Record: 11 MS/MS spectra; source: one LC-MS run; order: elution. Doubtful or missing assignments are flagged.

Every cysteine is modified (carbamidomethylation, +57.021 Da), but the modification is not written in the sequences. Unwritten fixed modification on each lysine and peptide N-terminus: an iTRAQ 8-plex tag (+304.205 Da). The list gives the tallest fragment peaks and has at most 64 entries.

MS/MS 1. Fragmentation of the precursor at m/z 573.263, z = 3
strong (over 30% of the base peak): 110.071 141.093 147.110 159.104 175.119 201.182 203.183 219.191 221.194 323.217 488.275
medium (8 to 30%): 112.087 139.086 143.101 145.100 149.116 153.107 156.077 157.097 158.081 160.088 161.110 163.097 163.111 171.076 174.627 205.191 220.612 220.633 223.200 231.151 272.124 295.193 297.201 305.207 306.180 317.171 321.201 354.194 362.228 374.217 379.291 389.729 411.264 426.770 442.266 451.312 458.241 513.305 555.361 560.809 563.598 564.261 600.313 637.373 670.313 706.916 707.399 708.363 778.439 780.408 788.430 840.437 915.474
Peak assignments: -
Possible peptides: no reliable match
Measured neutral mass: 1716.767 Da

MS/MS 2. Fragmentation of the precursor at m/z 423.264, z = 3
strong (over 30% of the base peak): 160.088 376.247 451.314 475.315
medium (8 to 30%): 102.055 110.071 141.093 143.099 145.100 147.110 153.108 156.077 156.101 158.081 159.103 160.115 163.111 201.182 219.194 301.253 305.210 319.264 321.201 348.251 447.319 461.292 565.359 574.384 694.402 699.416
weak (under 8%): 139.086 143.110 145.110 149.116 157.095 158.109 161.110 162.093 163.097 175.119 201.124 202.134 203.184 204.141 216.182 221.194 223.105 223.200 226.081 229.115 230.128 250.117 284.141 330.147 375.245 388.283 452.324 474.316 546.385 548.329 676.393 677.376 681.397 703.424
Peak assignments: 102.055 [immonium E]; 305.210 [cleaved tag]; 447.319 [a2]; 451.314 [y1]; 475.315 [b2]; 546.385 [a3]; 548.329 [y3-17]; 565.359 [y3]; 574.384 [b3]; 676.393 [y4-18]; 677.376 [y4-17]; 694.402 [y4]; 703.424 [b4]
Possible peptides:
* IGVEGGK (confidence 50%)
Measured neutral mass: 1266.770 Da

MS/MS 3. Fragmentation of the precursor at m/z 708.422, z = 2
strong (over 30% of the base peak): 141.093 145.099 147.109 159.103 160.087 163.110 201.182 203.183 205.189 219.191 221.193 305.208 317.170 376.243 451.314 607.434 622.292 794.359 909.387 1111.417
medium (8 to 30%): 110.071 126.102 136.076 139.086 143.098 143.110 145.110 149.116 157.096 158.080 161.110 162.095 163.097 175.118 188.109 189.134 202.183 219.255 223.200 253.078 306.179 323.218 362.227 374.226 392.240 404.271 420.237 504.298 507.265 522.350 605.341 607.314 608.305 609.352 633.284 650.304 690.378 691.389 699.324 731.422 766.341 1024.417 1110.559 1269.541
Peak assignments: 136.076 [immonium Y]; 376.243 [b1]; 451.314 [y1]; 522.350 [y2]; 731.422 [b4]
Possible peptides:
* AQLNYAK (confidence 35%)
Measured neutral mass: 1414.829 Da

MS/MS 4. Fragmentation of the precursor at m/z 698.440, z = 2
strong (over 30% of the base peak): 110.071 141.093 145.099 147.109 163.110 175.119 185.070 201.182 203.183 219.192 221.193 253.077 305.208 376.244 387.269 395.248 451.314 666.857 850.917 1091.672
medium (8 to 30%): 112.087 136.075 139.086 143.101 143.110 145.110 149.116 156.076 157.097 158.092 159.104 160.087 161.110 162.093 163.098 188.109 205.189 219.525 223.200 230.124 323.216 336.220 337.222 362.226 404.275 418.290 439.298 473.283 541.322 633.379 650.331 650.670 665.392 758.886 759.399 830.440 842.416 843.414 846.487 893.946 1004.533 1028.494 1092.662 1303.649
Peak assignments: 376.244 [b1]; 451.314 [y1]; 633.379 [b4]; 846.487 [b6]
Possible peptides:
* ALSGVNVK (confidence 45%)
Measured neutral mass: 1394.865 Da

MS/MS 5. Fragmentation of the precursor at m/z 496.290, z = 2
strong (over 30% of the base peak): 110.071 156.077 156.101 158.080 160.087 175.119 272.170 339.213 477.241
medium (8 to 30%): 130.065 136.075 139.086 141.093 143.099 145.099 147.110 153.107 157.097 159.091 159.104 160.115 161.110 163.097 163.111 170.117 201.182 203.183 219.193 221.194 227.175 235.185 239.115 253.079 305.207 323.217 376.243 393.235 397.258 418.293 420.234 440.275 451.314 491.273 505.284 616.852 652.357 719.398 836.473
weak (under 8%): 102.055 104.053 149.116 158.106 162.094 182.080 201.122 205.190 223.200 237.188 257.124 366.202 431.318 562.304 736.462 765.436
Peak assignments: -
Possible peptides: no confident match
Measured neutral mass: 990.565 Da

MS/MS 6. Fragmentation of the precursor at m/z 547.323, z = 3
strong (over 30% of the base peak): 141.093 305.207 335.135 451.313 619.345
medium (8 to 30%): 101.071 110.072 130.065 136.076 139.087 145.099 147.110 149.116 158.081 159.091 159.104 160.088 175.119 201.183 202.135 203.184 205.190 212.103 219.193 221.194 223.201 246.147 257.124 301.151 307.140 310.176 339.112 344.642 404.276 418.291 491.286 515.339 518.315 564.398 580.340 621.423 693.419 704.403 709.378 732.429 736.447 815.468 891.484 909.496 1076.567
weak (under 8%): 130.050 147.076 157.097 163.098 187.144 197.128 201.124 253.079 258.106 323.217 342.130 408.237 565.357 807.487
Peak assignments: 101.071 [immonium Q]; 159.091 [immonium W]; 451.313 [y1]; 491.286 [b1]; 565.357 [y2]; 732.429 [b3]; 807.487 [y4]; 815.468 [b4-18]
Possible peptides:
* WLQTLENK (confidence 60%)
* WQLTLENK (confidence 15%)
Measured neutral mass: 1638.947 Da

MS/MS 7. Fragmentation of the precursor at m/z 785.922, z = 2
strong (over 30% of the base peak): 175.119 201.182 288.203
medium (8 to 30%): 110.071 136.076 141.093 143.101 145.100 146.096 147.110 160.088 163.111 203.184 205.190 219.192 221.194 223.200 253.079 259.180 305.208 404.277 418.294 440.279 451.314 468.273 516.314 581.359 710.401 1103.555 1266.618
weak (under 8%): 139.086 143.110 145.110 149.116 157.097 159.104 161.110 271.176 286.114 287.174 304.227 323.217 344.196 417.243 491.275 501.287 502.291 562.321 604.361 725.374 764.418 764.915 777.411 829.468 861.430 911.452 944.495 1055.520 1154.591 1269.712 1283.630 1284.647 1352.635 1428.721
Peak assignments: 136.076 [immonium Y]; 175.119 [y1]; 271.176 [y2-17]; 288.203 [y2]; 440.279 [a1]; 468.273 [b1]; 516.314 [y4]; 581.359 [b2]; 710.401 [b3]; 861.430 [y7]; 1055.520 [b6]; 1103.555 [y9]; 1283.630 [b8]
Possible peptides:
* YLETEDLDLR (confidence 75%)
Measured neutral mass: 1569.829 Da

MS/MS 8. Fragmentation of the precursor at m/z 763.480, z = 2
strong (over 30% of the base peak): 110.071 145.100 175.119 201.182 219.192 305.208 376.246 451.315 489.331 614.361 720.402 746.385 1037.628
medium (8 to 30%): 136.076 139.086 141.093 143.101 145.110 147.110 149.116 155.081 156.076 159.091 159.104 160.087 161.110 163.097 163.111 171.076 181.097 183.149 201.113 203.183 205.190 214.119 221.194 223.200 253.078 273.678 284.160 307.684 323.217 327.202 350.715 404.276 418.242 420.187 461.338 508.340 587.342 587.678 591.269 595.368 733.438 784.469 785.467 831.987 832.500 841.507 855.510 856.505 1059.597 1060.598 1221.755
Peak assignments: 376.246 [b1]; 451.315 [y1]; 461.338 [a2]; 489.331 [b2]; 508.340 [y2]; 595.368 [y3]; 841.507 [y5]; 1037.628 [y7]
Possible peptides:
* ALPVFVSGK (confidence 80%)
Measured neutral mass: 1524.945 Da

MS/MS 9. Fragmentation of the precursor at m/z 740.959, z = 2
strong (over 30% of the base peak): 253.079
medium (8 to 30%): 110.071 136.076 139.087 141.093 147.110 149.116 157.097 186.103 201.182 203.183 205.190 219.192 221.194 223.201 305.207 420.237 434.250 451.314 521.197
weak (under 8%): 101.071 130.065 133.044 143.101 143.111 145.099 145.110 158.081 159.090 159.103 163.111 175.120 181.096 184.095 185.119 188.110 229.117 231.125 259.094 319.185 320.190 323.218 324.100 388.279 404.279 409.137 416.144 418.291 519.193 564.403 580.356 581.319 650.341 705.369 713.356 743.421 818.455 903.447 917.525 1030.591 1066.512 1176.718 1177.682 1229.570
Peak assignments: 420.237 [b1]; 451.314 [y1]; 564.403 [y2]; 705.369 [b4]; 818.455 [b5]; 917.525 [b6]; 1030.591 [b7]
Possible peptides:
* DLGDLVLK (confidence 40%)
* DEGVLVLK (confidence 30%)
Measured neutral mass: 1479.903 Da

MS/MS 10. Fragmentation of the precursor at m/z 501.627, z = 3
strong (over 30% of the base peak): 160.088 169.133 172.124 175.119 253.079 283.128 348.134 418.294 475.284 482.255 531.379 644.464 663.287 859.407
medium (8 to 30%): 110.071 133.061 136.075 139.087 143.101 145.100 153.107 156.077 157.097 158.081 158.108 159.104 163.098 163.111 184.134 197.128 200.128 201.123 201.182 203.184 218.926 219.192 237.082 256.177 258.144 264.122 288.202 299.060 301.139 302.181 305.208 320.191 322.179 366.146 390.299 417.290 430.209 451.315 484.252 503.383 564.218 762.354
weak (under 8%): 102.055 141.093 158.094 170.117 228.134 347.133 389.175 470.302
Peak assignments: 158.094 [y1-17]; 175.119 [y1]; 390.299 [a1]; 418.294 [b1]; 430.209 [y7^2]; 503.383 [a2]; 531.379 [b2]; 564.218 [y4]; 644.464 [b3]; 663.287 [y5]; 762.354 [y6]; 859.407 [y7]
Possible peptides:
* LLLPVVCNDR (confidence 95%)
Mods: only the fixed ones
Measured neutral mass: 1501.859 Da
Stretches of unproven order: C7-D9

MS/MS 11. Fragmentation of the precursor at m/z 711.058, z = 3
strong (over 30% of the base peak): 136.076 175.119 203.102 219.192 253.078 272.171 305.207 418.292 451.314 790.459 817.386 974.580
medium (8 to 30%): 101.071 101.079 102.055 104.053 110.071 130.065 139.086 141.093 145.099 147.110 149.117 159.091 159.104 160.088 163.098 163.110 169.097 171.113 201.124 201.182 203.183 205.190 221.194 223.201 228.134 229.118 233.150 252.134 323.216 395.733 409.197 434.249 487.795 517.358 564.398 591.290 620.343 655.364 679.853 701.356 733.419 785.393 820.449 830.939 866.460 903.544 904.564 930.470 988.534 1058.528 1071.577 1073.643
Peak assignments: 101.071 [immonium Q]; 102.055 [immonium E]; 104.053 [immonium M]; 175.119 [y1]; 409.197 [y7^2]; 418.292 [b1]; 591.290 [y5]; 790.459 [b5]; 817.386 [y7]; 903.544 [b6]; 930.470 [y8]; 974.580 [b7]; 1058.528 [y9]; 1073.643 [b8]
Possible peptides:
* ISDLGLAVQIPEGEMVR (confidence 98%)
Mods: only the fixed ones
Measured neutral mass: 2130.152 Da
Stretches of unproven order: S2-G5, P11-E12, G13-V16

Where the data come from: In terms of species, the sample is from Penaeus vannamei. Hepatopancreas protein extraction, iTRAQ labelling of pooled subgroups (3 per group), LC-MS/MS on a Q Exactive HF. Sample conditions: material: hepatopancreas; treatment: white spot syndrome virus infection; time: 12 h post infection. Digestion: trypsin. The peptides were measured on Q Exactive HF.